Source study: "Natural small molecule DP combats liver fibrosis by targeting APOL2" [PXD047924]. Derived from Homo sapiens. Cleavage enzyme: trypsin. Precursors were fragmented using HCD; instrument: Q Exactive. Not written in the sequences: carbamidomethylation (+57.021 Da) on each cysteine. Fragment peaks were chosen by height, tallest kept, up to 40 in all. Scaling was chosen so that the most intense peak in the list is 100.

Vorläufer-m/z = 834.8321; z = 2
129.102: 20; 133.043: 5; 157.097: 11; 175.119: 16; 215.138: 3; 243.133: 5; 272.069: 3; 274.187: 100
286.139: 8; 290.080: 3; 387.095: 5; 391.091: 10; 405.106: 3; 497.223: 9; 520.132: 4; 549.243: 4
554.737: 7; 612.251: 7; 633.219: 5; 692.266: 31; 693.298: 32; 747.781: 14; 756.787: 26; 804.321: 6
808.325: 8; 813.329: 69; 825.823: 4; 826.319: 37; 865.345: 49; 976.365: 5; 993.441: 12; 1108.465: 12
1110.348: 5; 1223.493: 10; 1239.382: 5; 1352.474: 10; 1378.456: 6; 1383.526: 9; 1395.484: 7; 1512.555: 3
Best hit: [Carbamyl]-IECDDKGDGSCDVR - very likely, 85% or something else - long shot, 15%
Monoisotopic mass: 1667.6515 Da
Precursor mass error: -1.1 ppm
Bond coverage: 11 of 13
Observed mass: 1667.650 Da
Stretches of unproven order: G9-S10, C11-D12
Peaks accounted for: 129.10 a1+, 133.04 Imm-C(cam), 157.10 b1+, 175.12 y1+, 272.07 internal-EC-H2O, 274.19 y2+, 286.14 b2+, 290.08 internal-EC, 387.10 internal-ECD-H2O, 391.09 internal-CDD, 405.11 internal-ECD, 497.22 y9++, 520.13 internal-ECDD, 549.24 y4+, 554.74 y10++, 612.25 y11++, 692.27 y12++, 693.30 y6+, 747.78 b13++, 756.79 y13++, 804.32 b6+, 808.33 y7+, 825.82 p-H2O++, 826.32 p-NH3++, 865.35 y8+, 976.37 b8+, 993.44 y9+, 1108.47 y10+, 1223.49 y11+, 1378.46 b12-NH3+, 1383.53 y12+, 1395.48 b12+, 1512.56 y13+